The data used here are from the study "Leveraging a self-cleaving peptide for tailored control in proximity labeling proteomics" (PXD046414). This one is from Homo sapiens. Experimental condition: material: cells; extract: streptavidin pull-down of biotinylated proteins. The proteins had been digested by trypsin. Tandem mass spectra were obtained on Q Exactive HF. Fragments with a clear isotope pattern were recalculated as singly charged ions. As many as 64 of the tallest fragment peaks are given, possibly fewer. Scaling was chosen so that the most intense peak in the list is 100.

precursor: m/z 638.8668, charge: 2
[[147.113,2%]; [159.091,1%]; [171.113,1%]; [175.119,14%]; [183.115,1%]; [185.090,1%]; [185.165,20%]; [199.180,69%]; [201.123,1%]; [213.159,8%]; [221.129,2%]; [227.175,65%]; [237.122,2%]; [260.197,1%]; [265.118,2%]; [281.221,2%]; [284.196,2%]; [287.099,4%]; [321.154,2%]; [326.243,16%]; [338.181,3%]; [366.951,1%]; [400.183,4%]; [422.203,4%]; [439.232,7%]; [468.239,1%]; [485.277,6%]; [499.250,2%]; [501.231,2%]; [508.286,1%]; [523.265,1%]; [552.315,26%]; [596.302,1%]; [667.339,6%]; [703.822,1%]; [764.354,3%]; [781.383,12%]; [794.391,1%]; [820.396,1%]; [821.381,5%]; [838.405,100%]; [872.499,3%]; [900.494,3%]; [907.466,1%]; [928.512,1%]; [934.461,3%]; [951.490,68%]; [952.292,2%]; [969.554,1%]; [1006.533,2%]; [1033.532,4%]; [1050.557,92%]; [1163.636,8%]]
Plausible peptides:
- IIVIGNDITYR: 0.99
PTMs: none | Elemental formula: C58H97N15O17 | Backbone bonds with an ion: 10 of 10 | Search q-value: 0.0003 | Taxon: Homo sapiens | Peptide ends: one end was not made by the enzyme
Interpreted peaks: internal IG (171.113) | y1 (175.119) | internal IV-CO (185.165) | a2 (199.180) | internal IV (213.159) | b2 (227.175) | internal TY-CO (237.122) | internal TY (265.118) | internal GND (287.099) | y2-NH3 (321.154) | b3 (326.243) | y2 (338.181) | internal IGND (400.183) | y3-NH3 (422.203) | y3 (439.232) | y4 (552.315) | y5 (667.339) | y6-NH3 (764.354) | y6 (781.383) | y7-H2O (820.396) | y7-NH3 (821.381) | y7 (838.405) | y8-NH3 (934.461) | y8 (951.490) | y9-NH3 (1033.532) | y9 (1050.557) | y10 (1163.636)